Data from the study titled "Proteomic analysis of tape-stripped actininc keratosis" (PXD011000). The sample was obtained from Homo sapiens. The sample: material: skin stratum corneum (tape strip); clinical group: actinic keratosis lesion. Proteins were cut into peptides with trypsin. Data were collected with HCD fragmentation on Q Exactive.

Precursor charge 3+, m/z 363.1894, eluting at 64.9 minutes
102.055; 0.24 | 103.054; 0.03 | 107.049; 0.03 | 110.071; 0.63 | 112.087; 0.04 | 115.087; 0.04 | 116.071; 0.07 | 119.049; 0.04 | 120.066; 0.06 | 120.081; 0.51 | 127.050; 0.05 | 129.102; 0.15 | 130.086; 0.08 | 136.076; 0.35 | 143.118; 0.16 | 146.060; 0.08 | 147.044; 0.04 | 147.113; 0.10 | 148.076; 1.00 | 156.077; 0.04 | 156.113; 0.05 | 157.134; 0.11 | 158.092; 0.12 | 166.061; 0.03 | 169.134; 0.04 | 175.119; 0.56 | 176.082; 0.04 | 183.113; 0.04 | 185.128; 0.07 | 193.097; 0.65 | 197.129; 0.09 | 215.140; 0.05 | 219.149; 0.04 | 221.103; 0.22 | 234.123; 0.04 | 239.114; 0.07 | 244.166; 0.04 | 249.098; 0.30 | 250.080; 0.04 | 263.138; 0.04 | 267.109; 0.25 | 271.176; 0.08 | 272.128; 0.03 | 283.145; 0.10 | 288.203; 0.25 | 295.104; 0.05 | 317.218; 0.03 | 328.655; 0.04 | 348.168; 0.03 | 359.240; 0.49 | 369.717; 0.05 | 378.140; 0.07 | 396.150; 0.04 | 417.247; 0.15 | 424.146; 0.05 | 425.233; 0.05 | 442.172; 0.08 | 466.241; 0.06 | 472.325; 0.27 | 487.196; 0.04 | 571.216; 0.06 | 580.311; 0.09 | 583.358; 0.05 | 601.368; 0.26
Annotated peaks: 193.097: a1; 110.071: Imm-H; 175.119: y1; 359.240: y3; 136.076: Imm-Y; 249.098: internal-EH-H2O; 472.325: y4; 601.368: y5; 267.109: internal-EH; 288.203: y2; 102.055: Imm-E; 158.092: y1-NH3; 157.134: internal-LA-CO; 271.176: y2-NH3; 378.140: internal-EHE-H2O; 239.114: internal-EH-CO; 185.128: internal-LA; 583.358: y5-H2O; 425.233: y7-H2O^2; 369.717: y6^2; 396.150: internal-EHE; 487.196: b3; 112.087: Imm-R-NH3
Plausible peptides:
- [+57.0215]-YEHELALR (prob. 0.60)
- YE[+57.0215]HELALR (prob. 0.10)
- something unlisted (prob. 0.30)
These differ only in where the modification sits.